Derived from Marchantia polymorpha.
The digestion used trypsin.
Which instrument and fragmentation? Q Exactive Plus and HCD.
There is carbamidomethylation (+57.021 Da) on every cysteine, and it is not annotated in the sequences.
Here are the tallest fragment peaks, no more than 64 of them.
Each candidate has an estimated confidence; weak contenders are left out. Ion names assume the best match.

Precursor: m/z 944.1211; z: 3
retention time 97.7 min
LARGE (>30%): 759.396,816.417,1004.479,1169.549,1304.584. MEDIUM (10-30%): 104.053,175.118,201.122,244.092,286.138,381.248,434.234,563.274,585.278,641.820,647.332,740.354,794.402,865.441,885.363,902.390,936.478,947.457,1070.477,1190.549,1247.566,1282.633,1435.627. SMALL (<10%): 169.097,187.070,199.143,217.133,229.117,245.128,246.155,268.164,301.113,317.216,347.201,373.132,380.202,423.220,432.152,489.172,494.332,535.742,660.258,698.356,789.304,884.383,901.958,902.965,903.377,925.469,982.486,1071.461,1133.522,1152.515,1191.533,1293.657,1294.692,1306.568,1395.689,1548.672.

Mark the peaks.
y1+ +R (175.12), y2+ +A (246.16), y3+ +T (347.20), y4+ +S (434.23), y5+ +E (563.27), y7+ +PV (759.40), y7++ (380.20), y8+ +G (816.42), y9+ +M (947.46), y10+ +G (1004.48), y11+ +E (1133.52), y12+ +G (1190.55), y13+ +G (1247.57), y14+ +G (1304.58), y15+ +M (1435.63), b2+ +DL (229.12), b3+ +G (286.14), b6+ +MNE (660.26), b7+ +E (789.30), b8+ +L (902.39), b10+ +PA (1070.48), b11+ +V (1169.55), b12+ +L (1282.63), b8-H2O+ (884.38), b8-NH3+ (885.36), b11-NH3+ (1152.52), a2+ (201.12), int PA (169.10), int GE (187.07), int NE (244.09), int PAV (268.16), int GGGE (301.11), int NEE (373.13), int LPAV (381.25), int GMNE (432.15), int PAVLL (494.33), imm(M) (104.05)

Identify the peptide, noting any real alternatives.
DLGMNEELPAVLLMGGGEGMGPVESTAR
How sure: 0.99

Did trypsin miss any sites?
The peptide contains none.

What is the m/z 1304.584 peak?
The identity of the m/z 1304.584 peak is y14+: the last 14 residues (GGGEGMGPVESTAR), charge 1+.

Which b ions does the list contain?
b2, b3, b6, b7, b8, b10, b11 and b12.

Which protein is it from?
monogalactosyldiacylglycerol synthase (AXG93_3217s1070, A0A176VXL3), residues 372 to 399.